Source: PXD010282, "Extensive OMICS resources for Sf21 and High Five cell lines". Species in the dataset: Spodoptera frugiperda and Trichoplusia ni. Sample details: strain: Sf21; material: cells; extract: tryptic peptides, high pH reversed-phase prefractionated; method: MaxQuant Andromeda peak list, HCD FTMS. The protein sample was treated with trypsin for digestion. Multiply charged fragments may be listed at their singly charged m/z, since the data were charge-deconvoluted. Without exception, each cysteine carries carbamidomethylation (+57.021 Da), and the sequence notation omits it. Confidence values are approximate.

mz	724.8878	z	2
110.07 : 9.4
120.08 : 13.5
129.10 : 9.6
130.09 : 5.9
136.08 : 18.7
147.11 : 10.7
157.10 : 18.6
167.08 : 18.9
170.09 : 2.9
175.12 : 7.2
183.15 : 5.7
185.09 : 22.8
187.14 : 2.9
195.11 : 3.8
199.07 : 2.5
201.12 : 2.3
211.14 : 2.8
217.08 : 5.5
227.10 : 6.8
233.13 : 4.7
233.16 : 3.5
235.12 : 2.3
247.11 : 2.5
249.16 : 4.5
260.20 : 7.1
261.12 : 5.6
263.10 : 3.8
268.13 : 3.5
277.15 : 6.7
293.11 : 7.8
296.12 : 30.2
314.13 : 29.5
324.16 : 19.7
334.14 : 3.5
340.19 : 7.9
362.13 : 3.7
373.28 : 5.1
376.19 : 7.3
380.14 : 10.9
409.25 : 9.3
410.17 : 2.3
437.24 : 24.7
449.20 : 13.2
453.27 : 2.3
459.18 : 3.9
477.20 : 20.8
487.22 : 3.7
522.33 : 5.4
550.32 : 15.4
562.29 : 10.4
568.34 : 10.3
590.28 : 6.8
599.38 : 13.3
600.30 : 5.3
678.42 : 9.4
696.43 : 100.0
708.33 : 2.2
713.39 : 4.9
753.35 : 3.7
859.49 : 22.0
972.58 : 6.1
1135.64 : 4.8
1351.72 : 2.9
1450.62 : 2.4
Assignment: PSEYLYPPEILK
Estimated confidence: 0.99
PTMs: none
Mass error: +0.8 ppm
Peak labels:
110.07 : 9.4 "n/a"
120.08 : 13.5 "n/a"
129.10 : 9.6 "y1-H2O"
130.09 : 5.9 "y1-NH3"
136.08 : 18.7 "Y immonium"
147.11 : 10.7 "y1"
157.10 : 18.6 "a2"
167.08 : 18.9 "b2-H2O"
170.09 : 2.9 "n/a"
175.12 : 7.2 "n/a"
183.15 : 5.7 "n/a"
185.09 : 22.8 "b2"
187.14 : 2.9 "n/a"
195.11 : 3.8 "internal PP"
199.07 : 2.5 "internal SE-H2O"
201.12 : 2.3 "n/a"
211.14 : 2.8 "n/a"
217.08 : 5.5 "internal SE"
227.10 : 6.8 "internal PE"
233.13 : 4.7 "internal YP-CO"
233.16 : 3.5 "n/a"
235.12 : 2.3 "n/a"
247.11 : 2.5 "n/a"
249.16 : 4.5 "internal YL-CO"
260.20 : 7.1 "y2"
261.12 : 5.6 "internal YP"
263.10 : 3.8 "n/a"
268.13 : 3.5 "n/a"
277.15 : 6.7 "internal YL"
293.11 : 7.8 "internal EY"
296.12 : 30.2 "b3-H2O"
314.13 : 29.5 "b3"
324.16 : 19.7 "internal PPE"
334.14 : 3.5 "n/a"
340.19 : 7.9 "internal PEI"
362.13 : 3.7 "internal SEY-H2O"
373.28 : 5.1 "y3"
376.19 : 7.3 "n/a"
380.14 : 10.9 "internal SEY"
409.25 : 9.3 "n/a"
410.17 : 2.3 "n/a"
437.24 : 24.7 "internal PPEI"
449.20 : 13.2 "a4"
453.27 : 2.3 "internal PEIL"
459.18 : 3.9 "b4-H2O"
477.20 : 20.8 "b4"
487.22 : 3.7 "internal YPPE"
522.33 : 5.4 "n/a"
550.32 : 15.4 "internal PPEIL"
562.29 : 10.4 "a5"
568.34 : 10.3 "n/a"
590.28 : 6.8 "b5"
599.38 : 13.3 "y5"
600.30 : 5.3 "n/a"
678.42 : 9.4 "y6-H2O"
696.43 : 100.0 "y6"
708.33 : 2.2 "n/a"
713.39 : 4.9 "n/a"
753.35 : 3.7 "b6"
859.49 : 22.0 "y7"
972.58 : 6.1 "y8"
1135.64 : 4.8 "y9"
1351.72 : 2.9 "y11"
1450.62 : 2.4 "n/a"